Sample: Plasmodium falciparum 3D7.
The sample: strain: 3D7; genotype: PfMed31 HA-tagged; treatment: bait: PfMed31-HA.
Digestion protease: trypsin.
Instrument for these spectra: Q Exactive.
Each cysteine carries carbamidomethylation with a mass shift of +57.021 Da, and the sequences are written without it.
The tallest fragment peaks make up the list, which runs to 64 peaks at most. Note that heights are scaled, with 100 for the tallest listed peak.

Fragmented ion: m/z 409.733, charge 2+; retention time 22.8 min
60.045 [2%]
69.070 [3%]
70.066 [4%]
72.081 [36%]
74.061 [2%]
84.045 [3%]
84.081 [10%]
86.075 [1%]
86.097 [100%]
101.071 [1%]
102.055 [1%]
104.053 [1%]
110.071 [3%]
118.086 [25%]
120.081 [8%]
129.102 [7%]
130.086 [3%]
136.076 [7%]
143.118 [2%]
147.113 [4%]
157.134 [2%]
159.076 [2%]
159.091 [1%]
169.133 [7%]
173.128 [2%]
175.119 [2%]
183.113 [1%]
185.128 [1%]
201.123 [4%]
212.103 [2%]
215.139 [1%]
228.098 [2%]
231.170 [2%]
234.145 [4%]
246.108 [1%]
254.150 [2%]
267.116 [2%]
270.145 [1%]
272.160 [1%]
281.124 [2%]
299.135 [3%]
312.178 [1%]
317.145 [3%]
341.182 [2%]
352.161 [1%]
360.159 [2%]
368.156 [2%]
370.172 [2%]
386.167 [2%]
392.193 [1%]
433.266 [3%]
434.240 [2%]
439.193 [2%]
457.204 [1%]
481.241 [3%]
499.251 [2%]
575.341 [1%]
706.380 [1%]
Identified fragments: 118.09 y1, 231.17 y2, 201.12 b2, 183.11 b2-H2O, 270.15 b3-H2O, 341.18 b4-H2O, 499.25 b6-H2O, 173.13 a2, 157.13 internal-AI-CO, 159.08 internal-SA, 185.13 internal-AI, 228.10 internal-SSA-H2O, 246.11 internal-SSA, 254.15 internal-SAI-H2O, 272.16 internal-SAI, 317.15 internal-SSAA, 60.05 S immonium, 72.08 V immonium, 86.10 L/I immonium
Sequence: LSSAASAIV
P(correct): 90%
Mods: none
Molecular formula: C35H63N9O13
Calculated mass: 817.4545 Da
Explained intensity: 64%
Bonds covered: 3 of 8
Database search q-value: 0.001
Protein match: 60S ribosomal protein L23, putative (PF3D7_1331800, Q8IE09)
Protein positions: 131-139